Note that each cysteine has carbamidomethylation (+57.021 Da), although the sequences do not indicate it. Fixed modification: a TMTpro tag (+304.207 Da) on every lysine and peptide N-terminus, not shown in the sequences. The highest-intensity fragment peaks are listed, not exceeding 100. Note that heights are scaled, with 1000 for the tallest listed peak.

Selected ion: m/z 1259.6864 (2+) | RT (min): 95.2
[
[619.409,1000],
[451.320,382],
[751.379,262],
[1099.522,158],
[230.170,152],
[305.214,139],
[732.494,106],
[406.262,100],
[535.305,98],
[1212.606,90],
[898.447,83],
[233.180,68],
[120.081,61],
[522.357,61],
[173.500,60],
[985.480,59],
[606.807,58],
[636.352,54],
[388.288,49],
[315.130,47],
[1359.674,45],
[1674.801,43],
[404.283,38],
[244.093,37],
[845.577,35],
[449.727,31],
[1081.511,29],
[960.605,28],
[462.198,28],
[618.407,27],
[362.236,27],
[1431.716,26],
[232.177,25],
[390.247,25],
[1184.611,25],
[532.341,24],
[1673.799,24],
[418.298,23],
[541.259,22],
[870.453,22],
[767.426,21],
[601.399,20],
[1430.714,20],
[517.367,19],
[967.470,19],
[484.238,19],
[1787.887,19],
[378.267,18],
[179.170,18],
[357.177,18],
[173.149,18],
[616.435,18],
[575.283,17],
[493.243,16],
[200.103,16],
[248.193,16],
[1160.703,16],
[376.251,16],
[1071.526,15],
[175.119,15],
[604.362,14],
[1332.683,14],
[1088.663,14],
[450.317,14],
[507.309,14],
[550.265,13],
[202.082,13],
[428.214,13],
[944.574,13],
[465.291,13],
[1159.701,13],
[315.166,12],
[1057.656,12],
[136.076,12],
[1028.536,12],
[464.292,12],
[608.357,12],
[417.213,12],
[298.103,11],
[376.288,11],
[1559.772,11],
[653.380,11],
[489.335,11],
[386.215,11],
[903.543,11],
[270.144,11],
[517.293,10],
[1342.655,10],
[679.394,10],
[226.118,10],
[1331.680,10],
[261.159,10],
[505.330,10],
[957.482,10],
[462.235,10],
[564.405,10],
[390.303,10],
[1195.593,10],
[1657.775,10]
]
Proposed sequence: TETDFSNLFAQDLLPAK
ID confidence: 0.99
Modified residues: only the fixed ones
Chemical formula: C102[13C]14H182N22[15N]4O35
Theoretical neutral mass: 2517.3612 Da
Mass error: -1.2 ppm
Bond coverage: 16 of 16
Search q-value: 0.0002
Source protein: Glutamate decarboxylase 1 (Gad1, P18088)
Location: 90-106
Observed mass: 2517.358 Da
Order not fixed by the main ion series: none
Annotated peaks: 120.08 = immonium F, 200.10 = internal AQ, 202.08 = internal SN, 244.09 = internal QD, 261.16 = internal LF, 305.21 = cleaved tag, 315.13 = internal AQD, 315.17 = internal SNL, 357.18 = internal QDL, 378.27 = a1, 406.26 = b1, 428.21 = internal AQDL, 451.32 = y1, 462.20 = internal FAQD, 462.24 = internal FSNL, 505.33 = y2-NH3, 507.31 = a2, 517.29 = b2-H2O, 522.36 = y2, 535.31 = b2, 601.40 = y3-H2O, 608.36 = a3, 619.41 = y3, 636.35 = b3, 732.49 = y4, 751.38 = b4, 845.58 = y5, 870.45 = a5, 898.45 = b5, 957.48 = a6, 960.61 = y6, 967.47 = b6-H2O, 985.48 = b6, 1071.53 = a7, 1081.51 = b7-H2O, 1088.66 = y7, 1099.52 = b7, 1159.70 = y8, 1160.70 = y8 isotope, 1184.61 = a8, 1212.61 = b8, 1331.68 = a9, 1332.68 = a9 isotope, 1342.66 = b9-NH3, 1359.67 = b9, 1430.71 = b10, 1431.72 = b10 isotope, 1673.80 = b12, 1674.80 = b12 isotope

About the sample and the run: The sample was sourced from Rattus norvegicus. Experimental condition: material: whole brain. Enzyme: trypsin. MS/MS on Orbitrap Fusion, fragmentation by HCD.